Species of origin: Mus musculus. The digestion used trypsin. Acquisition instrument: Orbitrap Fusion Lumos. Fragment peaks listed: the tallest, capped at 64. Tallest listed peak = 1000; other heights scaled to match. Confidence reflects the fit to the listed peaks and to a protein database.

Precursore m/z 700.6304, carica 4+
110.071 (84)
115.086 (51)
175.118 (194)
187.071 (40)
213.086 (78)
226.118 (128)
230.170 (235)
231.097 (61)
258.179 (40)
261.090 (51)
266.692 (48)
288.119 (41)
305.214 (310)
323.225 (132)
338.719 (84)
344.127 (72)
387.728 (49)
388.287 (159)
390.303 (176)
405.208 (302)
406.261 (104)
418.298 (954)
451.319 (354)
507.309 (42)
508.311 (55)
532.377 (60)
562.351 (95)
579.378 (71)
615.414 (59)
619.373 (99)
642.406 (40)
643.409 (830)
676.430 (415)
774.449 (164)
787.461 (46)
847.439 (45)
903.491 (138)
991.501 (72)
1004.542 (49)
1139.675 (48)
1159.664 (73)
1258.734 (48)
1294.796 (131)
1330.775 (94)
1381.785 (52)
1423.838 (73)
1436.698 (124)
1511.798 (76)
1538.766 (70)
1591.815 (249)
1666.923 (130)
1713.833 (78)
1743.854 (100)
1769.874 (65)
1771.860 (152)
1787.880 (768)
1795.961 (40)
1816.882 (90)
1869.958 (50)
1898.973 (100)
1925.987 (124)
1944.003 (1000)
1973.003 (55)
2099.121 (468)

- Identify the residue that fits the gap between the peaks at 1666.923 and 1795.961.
  Observed difference: 129.038. Matching residue: glutamate (E). Residue mass: 129.043.

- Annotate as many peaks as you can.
    451.319 y1 +K[TMTpro]
  579.378 y2 +Q
  676.430 y3 +P
  338.719 y3²⁺
  1294.796 y6 +GK[TMTpro]E
  1423.838 y7 +E
  1666.923 y10 +GAD
  1795.961 y11 +E
  418.298 b1 +[TMTpro]-L
  643.409 b3 +PQ
  774.449 b4 +M
  903.491 b5 +E
  1004.542 b6 +T
  562.351 y2-NH3
  787.461 y4-H2O
  390.303 a1
  615.414 a3
  288.119 TEG internal
  619.373 EGK[TMTpro] internal
  305.214 cleaved tag

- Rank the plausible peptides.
  - [TMTpro]-LPQMETEGADEGK[TMTpro]EPQK[TMTpro] (confidence 99%)